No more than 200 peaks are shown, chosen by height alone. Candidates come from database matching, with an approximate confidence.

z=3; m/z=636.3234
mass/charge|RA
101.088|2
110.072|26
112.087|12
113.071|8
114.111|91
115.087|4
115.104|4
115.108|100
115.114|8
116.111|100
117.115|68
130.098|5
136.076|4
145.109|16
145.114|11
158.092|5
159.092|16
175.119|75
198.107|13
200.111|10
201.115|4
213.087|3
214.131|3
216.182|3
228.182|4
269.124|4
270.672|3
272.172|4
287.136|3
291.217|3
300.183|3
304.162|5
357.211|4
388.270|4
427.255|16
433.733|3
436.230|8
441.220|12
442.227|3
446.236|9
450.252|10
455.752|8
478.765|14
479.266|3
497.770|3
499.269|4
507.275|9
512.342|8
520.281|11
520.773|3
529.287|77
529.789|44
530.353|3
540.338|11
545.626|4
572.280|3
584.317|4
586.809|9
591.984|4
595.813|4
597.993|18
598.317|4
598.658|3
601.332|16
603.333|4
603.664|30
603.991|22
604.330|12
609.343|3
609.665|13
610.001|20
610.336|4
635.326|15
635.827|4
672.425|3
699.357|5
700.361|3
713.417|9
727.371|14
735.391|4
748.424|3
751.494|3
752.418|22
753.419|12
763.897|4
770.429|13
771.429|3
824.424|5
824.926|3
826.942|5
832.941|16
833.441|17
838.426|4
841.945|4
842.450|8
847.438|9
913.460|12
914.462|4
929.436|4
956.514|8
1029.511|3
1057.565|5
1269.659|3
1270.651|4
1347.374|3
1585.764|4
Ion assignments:
115.108 reporter
116.111 reporter
114.111 reporter
529.287 y7++
175.119 y1
117.115 reporter
529.789 y7++ M+1
603.664 precursor-H3PO4+++
110.072 H immonium
752.418 b6-H3PO4
159.092 W immonium
145.109 cleaved tag
427.255 b3-H3PO4
478.765 y6++
441.220 y3
112.087 R-NH3 immonium
753.419 b6-H3PO4 M+1
520.281 y7-H2O++
540.338 b4-H3PO4
450.252 y5++
713.417 y4
956.514 y6
115.114 reporter
455.752 b8-H3PO4++
158.092 y1-NH3
304.162 y2
1057.565 y7
357.211 y4++
115.104 reporter
213.087 PD internal
442.227 y3 M+1
479.266 y6++ M+1
214.131 b3-H3PO4++
520.773 y7-NH3++
287.136 y2-NH3
270.672 b4-H3PO4++
Possible identities:
- [iTRAQ4plex]-RGS[Phospho]LPDTGWK[iTRAQ4plex]HER [almost certain]
Modifications: an iTRAQ 4-plex tag on the N-terminus, phosphorylation on S3 and an iTRAQ 4-plex tag on K10; Formula: C74[13C]6H128N25[15N]2O25P; Mass error: +1.5 ppm; Matched intensity: 65%; Cleavages seen: 7 of 12; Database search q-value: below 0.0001; Species: Mus musculus; Observed mass: 1905.948 Da; Order not shown by the fragments: R1-D6

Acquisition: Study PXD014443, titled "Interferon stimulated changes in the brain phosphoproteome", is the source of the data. The sample was prepared from Mus musculus. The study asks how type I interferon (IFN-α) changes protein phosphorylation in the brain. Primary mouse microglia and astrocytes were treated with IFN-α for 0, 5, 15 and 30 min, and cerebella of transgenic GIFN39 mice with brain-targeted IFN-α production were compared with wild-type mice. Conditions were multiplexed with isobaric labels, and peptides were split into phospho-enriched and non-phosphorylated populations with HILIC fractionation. The sample: material: primary astrocytes; extract: singly phosphorylated peptides; fraction: 2. Protease: trypsin. Recorded on Q Exactive.